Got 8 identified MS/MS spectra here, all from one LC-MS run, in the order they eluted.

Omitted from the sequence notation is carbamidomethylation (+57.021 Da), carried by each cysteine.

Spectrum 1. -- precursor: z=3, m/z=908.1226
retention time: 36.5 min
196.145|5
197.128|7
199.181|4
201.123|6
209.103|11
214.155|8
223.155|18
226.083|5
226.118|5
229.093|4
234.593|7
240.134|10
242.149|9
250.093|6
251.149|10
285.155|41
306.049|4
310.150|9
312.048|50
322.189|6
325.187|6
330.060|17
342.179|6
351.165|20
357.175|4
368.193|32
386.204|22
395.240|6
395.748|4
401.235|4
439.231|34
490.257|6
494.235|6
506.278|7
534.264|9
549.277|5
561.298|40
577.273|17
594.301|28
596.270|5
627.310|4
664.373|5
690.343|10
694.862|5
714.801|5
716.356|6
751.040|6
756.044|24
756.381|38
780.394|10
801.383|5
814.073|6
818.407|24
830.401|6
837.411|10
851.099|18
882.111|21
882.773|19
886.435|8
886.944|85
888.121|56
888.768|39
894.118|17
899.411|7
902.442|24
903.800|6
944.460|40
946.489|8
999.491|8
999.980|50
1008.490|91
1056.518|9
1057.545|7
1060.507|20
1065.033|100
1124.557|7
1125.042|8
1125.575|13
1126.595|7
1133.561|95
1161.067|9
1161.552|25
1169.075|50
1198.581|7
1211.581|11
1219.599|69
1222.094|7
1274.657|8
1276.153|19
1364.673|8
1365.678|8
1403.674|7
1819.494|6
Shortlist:
1. [Carbamyl]-QLTAHLQDVNRELTNQQEASVER (99%)
Modified residues: carbamylation on the N-terminus; Formula: C111H184N38O42; Calculated monoisotopic mass: 2721.3430 Da; Error: +1.1 ppm; From protein: Dynactin subunit 1 (DCTN1, Q14203); Protein positions: 522-544
What each peak is: y4 at 490.257, y5 at 561.298, y6 at 690.343, y7 at 818.407, y9 at 1060.507, y10 at 1161.552, y12 at 1403.674, y13++ at 780.394, y14++ at 837.411, y15++ at 886.944, y16++ at 944.460, y17++ at 1008.490, y18++ at 1065.033, y19++ at 1133.561, y20++ at 1169.075, y21++ at 1219.599, y22++ at 1276.153, y22+++ at 851.099, b2 at 285.155, b3 at 386.204, b5 at 594.301, y7-NH3 at 801.383, y17-H2O++ at 999.491, y17-NH3++ at 999.980, y18-NH3++ at 1056.518, y19-H2O++ at 1124.557, y19-NH3++ at 1125.042, b3-H2O at 368.193, b4-H2O at 439.231, b5-NH3 at 577.273, b12-NH3++ at 716.356, p-NH3+++ at 902.442, int AH at 209.103, int LQ-CO at 214.155, int HL-CO at 223.155, int LQ at 242.149, int HL at 251.149, int TAH at 310.150, int AHL at 322.189, int LQD at 357.175, int HLQD at 494.235

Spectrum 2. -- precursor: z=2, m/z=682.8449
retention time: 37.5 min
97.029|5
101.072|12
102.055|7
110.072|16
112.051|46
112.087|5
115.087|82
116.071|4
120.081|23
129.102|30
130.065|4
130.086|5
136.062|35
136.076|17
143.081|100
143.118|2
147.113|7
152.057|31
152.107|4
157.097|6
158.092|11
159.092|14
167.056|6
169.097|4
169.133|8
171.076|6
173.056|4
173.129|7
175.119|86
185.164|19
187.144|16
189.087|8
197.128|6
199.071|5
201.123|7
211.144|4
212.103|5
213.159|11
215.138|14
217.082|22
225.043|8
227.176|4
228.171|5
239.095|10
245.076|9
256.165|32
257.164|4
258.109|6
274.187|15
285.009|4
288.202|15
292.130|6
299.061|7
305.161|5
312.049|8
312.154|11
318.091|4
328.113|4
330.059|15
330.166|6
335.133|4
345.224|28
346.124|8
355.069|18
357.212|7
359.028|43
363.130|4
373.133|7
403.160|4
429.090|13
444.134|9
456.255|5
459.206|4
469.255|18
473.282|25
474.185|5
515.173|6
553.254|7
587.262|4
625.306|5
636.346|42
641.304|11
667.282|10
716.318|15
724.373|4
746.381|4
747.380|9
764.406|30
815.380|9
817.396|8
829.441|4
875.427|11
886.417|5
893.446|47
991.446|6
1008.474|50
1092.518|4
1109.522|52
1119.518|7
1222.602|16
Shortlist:
1. [Carbamyl]-VLTDEQYQAVR (99%)
Modified residues: carbamylation on the N-terminus; Formula: C58H93N17O21; Calculated monoisotopic mass: 1363.6732 Da; Error: +1.5 ppm; From protein: Apoptosis-associated speck-like protein containing a CARD (PYCARD, Q9ULZ3); Protein positions: 140-150
What each peak is: y1 at 175.119, y2 at 274.187, y3 at 345.224, y4 at 473.282, y5 at 636.346, y6 at 764.406, y7 at 893.446, y8 at 1008.474, y9 at 1109.522, y10 at 1222.602, b1 at 143.081, b2 at 256.165, b3 at 357.212, y1-NH3 at 158.092, y4-NH3 at 456.255, y6-NH3 at 747.380, y8-NH3 at 991.446, a1 at 115.087, a2 at 228.171, int LT-CO at 187.144, int TD-CO at 189.087, int LT-H2O at 197.128, int TD-H2O at 199.071, int LT at 215.138, int TD at 217.082, int DE at 245.076, int EQ at 258.109, int QY at 292.130, int LTD-H2O at 312.154, int TDE-H2O at 328.113, int LTD at 330.166, int TDE at 346.124, int DEQ at 373.133, int LTDE at 459.206, int TDEQ at 474.185, imm(Q) at 101.072, imm(E) at 102.055, imm(R-NH3) at 112.087, imm(Y) at 136.076

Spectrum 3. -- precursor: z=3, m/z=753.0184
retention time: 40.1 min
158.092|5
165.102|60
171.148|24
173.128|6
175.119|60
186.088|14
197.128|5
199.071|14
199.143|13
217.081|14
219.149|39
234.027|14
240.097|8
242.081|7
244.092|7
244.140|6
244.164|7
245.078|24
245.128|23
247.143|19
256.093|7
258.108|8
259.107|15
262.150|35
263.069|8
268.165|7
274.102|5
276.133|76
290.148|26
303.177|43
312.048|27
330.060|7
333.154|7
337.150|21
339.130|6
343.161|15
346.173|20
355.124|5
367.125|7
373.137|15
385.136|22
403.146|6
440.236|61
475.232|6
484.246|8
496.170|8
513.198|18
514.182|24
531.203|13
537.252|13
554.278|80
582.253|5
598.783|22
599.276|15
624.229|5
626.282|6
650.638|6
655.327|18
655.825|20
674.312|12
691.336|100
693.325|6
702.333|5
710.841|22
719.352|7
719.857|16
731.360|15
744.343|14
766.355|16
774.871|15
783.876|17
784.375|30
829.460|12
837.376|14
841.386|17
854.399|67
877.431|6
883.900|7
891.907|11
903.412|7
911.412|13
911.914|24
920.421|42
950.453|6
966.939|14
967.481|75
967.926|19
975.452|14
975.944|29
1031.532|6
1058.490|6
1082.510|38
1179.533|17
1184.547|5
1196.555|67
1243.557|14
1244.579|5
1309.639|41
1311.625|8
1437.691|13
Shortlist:
1. [Carbamyl]-VFQGTDEQLNDLYHNHQR (99%)
Modified residues: carbamylation on the N-terminus; Formula: C96H141N31O33; Calculated monoisotopic mass: 2256.0308 Da; Error: +1.1 ppm; From protein: DNA repair protein RAD50 (RAD50, Q92878); Protein positions: 296-313
What each peak is: y1 at 175.119, y2 at 303.177, y3 at 440.236, y4 at 554.278, y5 at 691.336, y5++ at 346.173, y6 at 854.399, y7 at 967.481, y7++ at 484.246, y8 at 1082.510, y9 at 1196.555, y9++ at 598.783, y10 at 1309.639, y10++ at 655.327, y11 at 1437.691, y11++ at 719.352, y12++ at 783.876, y13++ at 841.386, y14++ at 891.907, y15++ at 920.421, b2 at 290.148, b4 at 475.232, y1-NH3 at 158.092, y4-NH3 at 537.252, y5-NH3 at 674.312, y6-NH3 at 837.376, y7-NH3 at 950.453, y9-NH3 at 1179.533, y11-NH3++ at 710.841, y12-H2O++ at 774.871, y15-H2O++ at 911.412, y15-NH3++ at 911.914, y16-H2O++ at 975.452, y16-NH3++ at 975.944, int QG at 186.088, int TD-H2O at 199.071, int TD at 217.081, int EQ-H2O at 240.097, int DE at 245.078, int GTD-H2O at 256.093, int EQ at 258.108, int GTD at 274.102, int FQ at 276.133, int FQG at 333.154, int LND at 343.161, int DEQ-H2O at 355.124, int DEQ at 373.137, int GTDE at 403.146, y10++ isotope at 655.825, y12++ isotope at 784.375

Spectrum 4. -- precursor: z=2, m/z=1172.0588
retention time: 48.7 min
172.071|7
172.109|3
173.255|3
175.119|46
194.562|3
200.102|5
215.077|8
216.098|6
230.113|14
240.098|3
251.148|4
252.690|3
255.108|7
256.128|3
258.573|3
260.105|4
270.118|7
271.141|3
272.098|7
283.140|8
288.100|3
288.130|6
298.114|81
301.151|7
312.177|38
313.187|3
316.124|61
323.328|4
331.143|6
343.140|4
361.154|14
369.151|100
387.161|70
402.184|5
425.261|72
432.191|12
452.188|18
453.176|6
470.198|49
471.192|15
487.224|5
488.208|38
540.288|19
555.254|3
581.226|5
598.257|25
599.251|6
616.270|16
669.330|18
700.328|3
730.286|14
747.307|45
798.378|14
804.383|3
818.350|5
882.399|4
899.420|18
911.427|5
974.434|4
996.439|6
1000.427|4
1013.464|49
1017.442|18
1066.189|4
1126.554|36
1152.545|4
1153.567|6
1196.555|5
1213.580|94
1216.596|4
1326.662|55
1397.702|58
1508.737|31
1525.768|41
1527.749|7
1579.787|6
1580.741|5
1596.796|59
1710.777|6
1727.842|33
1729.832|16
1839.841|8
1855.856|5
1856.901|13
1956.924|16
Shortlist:
1. [Carbamyl]-GNTATQMAQALSLNTEEDIHR (99%)
Modified residues: carbamylation on the N-terminus; Formula: C94H155N31O37S; Calculated monoisotopic mass: 2342.0921 Da; Error: +4.7 ppm; From protein: Serpin B9 (SERPINB9, P50453); Protein positions: 48-68
What each peak is: y1 at 175.119, y2 at 312.177, y3 at 425.261, y4 at 540.288, y5 at 669.330, y6 at 798.378, y7 at 899.420, y8 at 1013.464, y9 at 1126.554, y10 at 1213.580, y11 at 1326.662, y12 at 1397.702, y13 at 1525.768, y14 at 1596.796, y15 at 1727.842, b2 at 215.077, b3 at 316.124, b4 at 387.161, b5 at 488.208, b6 at 616.270, b7 at 747.307, b8 at 818.350, b10 at 1017.442, y7-NH3 at 882.399, y8-NH3 at 996.439, y10-NH3 at 1196.555, y13-NH3 at 1508.737, b3-H2O at 298.114, b4-H2O at 369.151, b5-H2O at 470.198, b6-H2O at 598.257, b7-NH3 at 730.286, a3 at 288.130, int AQ-CO at 172.109, int AQ at 200.102, int NT at 216.098, int TQ at 230.113, int IH at 251.148, int QM at 260.105, int AQA at 271.141, int ATQ-H2O at 283.140, int ATQ at 301.151, int QAL at 313.187, int QMA at 331.143, int TQM at 361.154, int ATQM at 432.191

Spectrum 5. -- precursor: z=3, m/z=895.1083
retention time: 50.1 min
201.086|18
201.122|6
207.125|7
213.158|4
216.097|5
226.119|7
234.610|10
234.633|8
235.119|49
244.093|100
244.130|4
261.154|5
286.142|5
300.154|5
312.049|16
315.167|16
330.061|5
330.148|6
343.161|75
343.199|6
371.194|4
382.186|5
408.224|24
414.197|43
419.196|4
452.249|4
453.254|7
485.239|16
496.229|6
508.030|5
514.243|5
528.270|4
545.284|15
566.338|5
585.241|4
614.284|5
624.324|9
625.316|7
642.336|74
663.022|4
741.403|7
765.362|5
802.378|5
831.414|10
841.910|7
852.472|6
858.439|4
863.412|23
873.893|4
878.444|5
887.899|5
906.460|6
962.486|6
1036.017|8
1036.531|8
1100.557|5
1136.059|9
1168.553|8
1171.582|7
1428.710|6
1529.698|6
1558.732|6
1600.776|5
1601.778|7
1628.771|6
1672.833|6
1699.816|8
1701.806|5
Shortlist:
1. [Carbamyl]-AEVAAEFLNDRVPNCNVVPHFNK (90%)
Modified residues: carbamylation on the N-terminus; Formula: C117H179N35O36S; Calculated monoisotopic mass: 2682.2973 Da; Error: +2.2 ppm; From protein: NEDD8-activating enzyme E1 catalytic subunit (UBA3, Q8TBC4); Protein positions: 125-147
What each peak is: y2 at 261.154, y3 at 408.224, y4 at 545.284, y5 at 642.336, y6 at 741.403, b2 at 244.093, b3 at 343.161, b4 at 414.197, b5 at 485.239, b6 at 614.284, y2-NH3 at 244.130, y5-NH3 at 625.316, a2 at 216.097, a3 at 315.167, int AE at 201.086, int PH-CO at 207.125, int PH at 235.119, int EVA at 300.154, int EVAA at 371.194, int PHF at 382.186, int AAEF at 419.196, int PHFN at 496.229, int PNCNV at 585.241

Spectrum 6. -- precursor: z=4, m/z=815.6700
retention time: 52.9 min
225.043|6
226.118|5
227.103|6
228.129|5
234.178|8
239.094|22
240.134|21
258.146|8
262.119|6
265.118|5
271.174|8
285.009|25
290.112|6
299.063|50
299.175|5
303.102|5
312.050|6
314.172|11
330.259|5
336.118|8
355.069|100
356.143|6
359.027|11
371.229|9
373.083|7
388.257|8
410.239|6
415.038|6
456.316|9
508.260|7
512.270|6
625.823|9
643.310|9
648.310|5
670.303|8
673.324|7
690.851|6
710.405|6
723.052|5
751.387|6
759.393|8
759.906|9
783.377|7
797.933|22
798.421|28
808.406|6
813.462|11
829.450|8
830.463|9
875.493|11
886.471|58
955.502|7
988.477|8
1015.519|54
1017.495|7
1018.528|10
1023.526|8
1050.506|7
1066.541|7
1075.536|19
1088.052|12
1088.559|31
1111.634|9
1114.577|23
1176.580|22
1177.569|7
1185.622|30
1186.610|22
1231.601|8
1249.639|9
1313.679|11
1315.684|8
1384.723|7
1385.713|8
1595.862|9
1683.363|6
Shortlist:
1. DVVFNYLHATAFQGTPLAQAVEGPSENVRK with an M+1 precursor (90%)
Modified residues: none; Formula: C146H224N40O45; Calculated monoisotopic mass: 3257.6469 Da; From protein: Cytochrome b-c1 complex subunit 1, mitochondrial (UQCRC1, P31930); Protein positions: 181-210
What each peak is: y7 at 829.450, y8 at 886.471, y9 at 1015.519, y9++ at 508.260, y10 at 1114.577, y11 at 1185.622, y12 at 1313.679, y13 at 1384.723, y15++ at 797.933, b3 at 314.172, b8 at 988.477, b11 at 1231.601, int PLAQ at 410.239

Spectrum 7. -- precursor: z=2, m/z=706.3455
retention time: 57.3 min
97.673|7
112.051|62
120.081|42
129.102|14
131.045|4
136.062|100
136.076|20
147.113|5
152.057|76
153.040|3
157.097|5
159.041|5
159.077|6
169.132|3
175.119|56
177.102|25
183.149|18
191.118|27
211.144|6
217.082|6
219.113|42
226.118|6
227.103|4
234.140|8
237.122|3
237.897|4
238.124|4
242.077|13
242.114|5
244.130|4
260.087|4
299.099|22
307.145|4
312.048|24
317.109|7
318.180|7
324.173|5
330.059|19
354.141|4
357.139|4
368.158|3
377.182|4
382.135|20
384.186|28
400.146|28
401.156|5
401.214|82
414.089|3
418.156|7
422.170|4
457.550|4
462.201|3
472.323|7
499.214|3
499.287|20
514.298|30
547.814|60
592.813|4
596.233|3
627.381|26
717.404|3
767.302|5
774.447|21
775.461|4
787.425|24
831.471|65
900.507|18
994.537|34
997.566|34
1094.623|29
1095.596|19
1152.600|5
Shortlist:
1. [Carbamyl]-DTGTYGFLLPER (99%)
Modified residues: carbamylation on the N-terminus; Formula: C63H94N16O21; Calculated monoisotopic mass: 1410.6779 Da; Error: -1.1 ppm; From protein: Carboxypeptidase B2 (CPB2, Q96IY4); Protein positions: 388-399
What each peak is: y1 at 175.119, y3 at 401.214, y4 at 514.298, y5 at 627.381, y6 at 774.447, y7 at 831.471, y8 at 994.537, y10 at 1152.600, b1 at 159.041, b2 at 260.087, b3 at 317.109, b4 at 418.156, y3-NH3 at 384.186, b2-H2O at 242.077, b3-H2O at 299.099, b4-H2O at 400.146, b7-H2O at 767.302, a1 at 131.045, int TG at 159.077, int LP-CO at 183.149, int LP at 211.144, int PE at 227.103, int GFL at 318.180, int YGF at 368.158, imm(F) at 120.081, imm(Y) at 136.076

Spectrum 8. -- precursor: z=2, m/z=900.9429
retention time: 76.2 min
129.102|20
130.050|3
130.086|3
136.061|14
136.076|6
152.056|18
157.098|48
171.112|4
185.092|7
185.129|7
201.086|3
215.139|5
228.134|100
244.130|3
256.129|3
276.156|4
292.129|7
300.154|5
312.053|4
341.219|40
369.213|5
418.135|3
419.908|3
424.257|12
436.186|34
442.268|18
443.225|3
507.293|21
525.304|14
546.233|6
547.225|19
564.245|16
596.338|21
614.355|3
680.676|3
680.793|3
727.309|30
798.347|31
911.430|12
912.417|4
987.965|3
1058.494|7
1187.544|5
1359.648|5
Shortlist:
1. [Carbamyl]-LALTTAEFLAYQCEK (99%)
Modified residues: carbamylation on the N-terminus; Formula: C80H125N19O26S; Calculated monoisotopic mass: 1799.8764 Da; Error: -2.9 ppm
What each peak is: y2 at 276.156, y3 at 436.186, y4 at 564.245, y5 at 727.309, y6 at 798.347, y7 at 911.430, y8 at 1058.494, y9 at 1187.544, b1 at 157.098, b2 at 228.134, b3 at 341.219, b4 at 442.268, b6 at 614.355, y1-NH3 at 130.086, y4-H2O at 546.233, y4-NH3 at 547.225, b4-H2O at 424.257, b5-H2O at 525.304, b6-H2O at 596.338, a1 at 129.102, int AL at 185.129, int AE at 201.086, int LT at 215.139, int YQ at 292.129, imm(Y) at 136.076

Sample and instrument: Sample organism: Homo sapiens. Recorded for this sample: material: lung tissue; clinical group: lung squamous cell carcinoma tumor; method: label-free LC-MS/MS, Q Exactive, basic reversed-phase fractionation; fraction: bRPLC fraction 05. Cleaved with trypsin. MS/MS fragmentation: HCD.